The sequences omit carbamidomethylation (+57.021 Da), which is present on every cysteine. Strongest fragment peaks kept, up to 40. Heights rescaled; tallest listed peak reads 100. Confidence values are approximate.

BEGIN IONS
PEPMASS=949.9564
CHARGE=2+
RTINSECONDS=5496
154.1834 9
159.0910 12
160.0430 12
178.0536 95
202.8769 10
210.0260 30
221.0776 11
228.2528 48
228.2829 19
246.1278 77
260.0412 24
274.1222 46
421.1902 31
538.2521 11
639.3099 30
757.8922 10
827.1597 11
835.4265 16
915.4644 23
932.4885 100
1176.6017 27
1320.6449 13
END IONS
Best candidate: CIFASGSPFPPVTYNNK
Chance of being right: 0.99
PTMs: only the fixed ones | Calculated mass: 1897.9033 Da | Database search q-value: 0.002
Fragment ions:
mz,ion
246.1278,a2
274.1222,b2
421.1902,b3
538.2521,y4
639.3099,y5
835.4265,y7
915.4644,y8-NH3
932.4885,y8
1176.6017,y10
1320.6449,y12

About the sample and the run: This sample is of Temnothorax nylanderi origin. Digestion protease: trypsin. Instrument and fragmentation method: Q Exactive HF, HCD.